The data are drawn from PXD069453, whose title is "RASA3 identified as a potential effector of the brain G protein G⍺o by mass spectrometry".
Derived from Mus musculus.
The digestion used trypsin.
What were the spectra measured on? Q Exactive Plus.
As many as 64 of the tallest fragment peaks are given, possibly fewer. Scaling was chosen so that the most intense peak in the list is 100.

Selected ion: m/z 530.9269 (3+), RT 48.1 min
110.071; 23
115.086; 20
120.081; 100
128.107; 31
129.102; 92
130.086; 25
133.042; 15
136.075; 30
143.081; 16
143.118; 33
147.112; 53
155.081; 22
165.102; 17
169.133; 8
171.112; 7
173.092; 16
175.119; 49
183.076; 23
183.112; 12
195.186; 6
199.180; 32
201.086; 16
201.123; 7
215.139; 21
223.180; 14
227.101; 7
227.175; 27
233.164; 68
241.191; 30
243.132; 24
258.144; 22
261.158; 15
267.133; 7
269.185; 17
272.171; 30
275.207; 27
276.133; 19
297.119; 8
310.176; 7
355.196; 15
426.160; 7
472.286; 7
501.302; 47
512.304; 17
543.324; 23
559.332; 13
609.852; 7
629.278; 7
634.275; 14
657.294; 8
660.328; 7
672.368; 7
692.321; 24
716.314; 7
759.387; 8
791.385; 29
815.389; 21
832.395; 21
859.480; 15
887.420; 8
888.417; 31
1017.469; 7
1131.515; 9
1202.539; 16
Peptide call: LFQANEEEEPEKK
Posterior probability: 0.99
Formula: C69H107N17O26 | Monoisotopic mass: 1589.7573 Da | Backbone bonds with an ion: 8 of 12 | Protein: Neuron navigator 1 (Nav1, Q8CH77) | Position in protein: 1291-1303 | Organism: Mus musculus | Precursor neutral mass: 1589.759 Da | Residues whose order the peaks leave open: L1-F2, P10-E11
Peak assignments: 120.08: imm(F); 129.10: y1-H2O; 130.09: y1-NH3; 147.11: y1; 233.16: a2; 261.16: b2; 275.21: y2; 355.20: internal PEK; 501.30: y4; 657.29: y11-NH3++; 759.39: y6; 1017.47: y8; 1131.52: y9; 1202.54: y10